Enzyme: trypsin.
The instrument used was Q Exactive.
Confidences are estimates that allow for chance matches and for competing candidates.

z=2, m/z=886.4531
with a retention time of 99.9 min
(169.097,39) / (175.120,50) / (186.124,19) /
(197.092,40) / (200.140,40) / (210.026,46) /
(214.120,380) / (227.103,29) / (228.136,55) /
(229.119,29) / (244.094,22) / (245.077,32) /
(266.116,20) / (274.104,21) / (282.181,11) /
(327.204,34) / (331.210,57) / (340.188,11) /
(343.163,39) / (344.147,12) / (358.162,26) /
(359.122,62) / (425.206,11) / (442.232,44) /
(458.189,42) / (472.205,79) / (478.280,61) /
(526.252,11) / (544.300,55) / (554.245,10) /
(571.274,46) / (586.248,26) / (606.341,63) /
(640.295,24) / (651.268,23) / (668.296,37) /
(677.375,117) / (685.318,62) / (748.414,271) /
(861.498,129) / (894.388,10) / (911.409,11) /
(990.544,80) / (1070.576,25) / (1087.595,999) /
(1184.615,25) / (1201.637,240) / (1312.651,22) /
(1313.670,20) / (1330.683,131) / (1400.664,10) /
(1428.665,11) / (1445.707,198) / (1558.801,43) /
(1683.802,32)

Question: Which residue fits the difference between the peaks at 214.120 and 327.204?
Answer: They sit 113.084 apart, and that matches leucine or isoleucine (L/I) (residue mass 113.084).

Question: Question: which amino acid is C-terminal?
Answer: It is arginine (R).

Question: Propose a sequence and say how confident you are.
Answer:
#1 VNIDENPEIAAQFGVR [confident, 98%]

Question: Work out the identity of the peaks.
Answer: y(1) = 175.120; a(2) = 186.124; b(2)-NH3 = 197.092; int(NI-CO) = 200.140; b(2) = 214.120; int(PE) = 227.103; int(NI) = 228.136; int(ID) = 229.119; int(EN) = 244.094; int(DE) = 245.077; b(3) = 327.204; y(3) = 331.210; int(PEI) = 340.188; int(NID) = 343.163; int(IDE) = 358.162; int(DEN) = 359.122; b(4)-NH3 = 425.206; b(4) = 442.232; int(NIDE) = 472.205; y(4) = 478.280; y(10) 2+ = 544.300; b(5)-NH3 = 554.245; b(5) = 571.274; y(5) = 606.341; b(6)-NH3 = 668.296; y(6) = 677.375; b(6) = 685.318; y(7) = 748.414; y(8) = 861.498; b(8)-NH3 = 894.388; b(8) = 911.409; y(9) = 990.544; y(10)-NH3 = 1070.576; y(10) = 1087.595; y(11)-NH3 = 1184.615; y(11) = 1201.637; y(12) = 1330.683; y(13) = 1445.707; y(14) = 1558.801

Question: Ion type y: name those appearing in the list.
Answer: y1, y3, y4, y5, y6, y7, y8, y9, y10, y11, y12, y13 and y14.

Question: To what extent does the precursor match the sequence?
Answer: m/z (calc) = 886.4523; error = +0.9 ppm.